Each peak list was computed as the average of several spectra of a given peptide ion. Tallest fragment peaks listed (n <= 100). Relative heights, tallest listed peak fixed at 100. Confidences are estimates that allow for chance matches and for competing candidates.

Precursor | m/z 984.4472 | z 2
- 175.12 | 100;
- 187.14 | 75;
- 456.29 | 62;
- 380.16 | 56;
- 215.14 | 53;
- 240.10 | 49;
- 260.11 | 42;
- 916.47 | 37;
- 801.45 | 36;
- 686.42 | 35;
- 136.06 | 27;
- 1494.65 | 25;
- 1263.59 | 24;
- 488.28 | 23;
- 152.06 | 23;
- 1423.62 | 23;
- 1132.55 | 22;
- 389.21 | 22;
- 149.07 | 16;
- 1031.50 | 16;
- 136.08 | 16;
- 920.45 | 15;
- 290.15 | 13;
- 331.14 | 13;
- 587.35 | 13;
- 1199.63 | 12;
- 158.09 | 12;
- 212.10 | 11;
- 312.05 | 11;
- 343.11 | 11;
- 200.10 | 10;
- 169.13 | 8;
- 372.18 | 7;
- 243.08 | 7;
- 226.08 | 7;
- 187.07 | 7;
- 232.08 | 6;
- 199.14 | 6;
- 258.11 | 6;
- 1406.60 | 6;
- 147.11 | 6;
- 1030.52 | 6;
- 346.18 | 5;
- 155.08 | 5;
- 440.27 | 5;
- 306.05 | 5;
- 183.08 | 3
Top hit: TIMQAC(cam)MTDN(deam)DVVVVDR (secure, 99%)
Chemical formula: C79H134N22O30S3
Theoretical neutral mass: 1966.8798 Da
Share of listed intensity explained: 63%
Cleavages seen: 15 of 16
Taxon: Escherichia coli
What each peak is:
ion	m/z
y1-NH3	158.09
y1	175.12
a2	187.14
int(VV)	199.14
int(QA)	200.10
b2	215.14
int(AC(cam))	232.08
int(MQ)	260.11
y2	290.15
int(MQA)	331.14
b3	346.18
y3-NH3	372.18
y3	389.21
y4	488.28
y5	587.35
y6	686.42
y7	801.45
y8	916.47
y9	1031.50
y10	1132.55
y11	1263.59
y12-NH3	1406.60
y12	1423.62
y13	1494.65

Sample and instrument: The sample was sourced from Escherichia coli. Ions fragmented via HCD.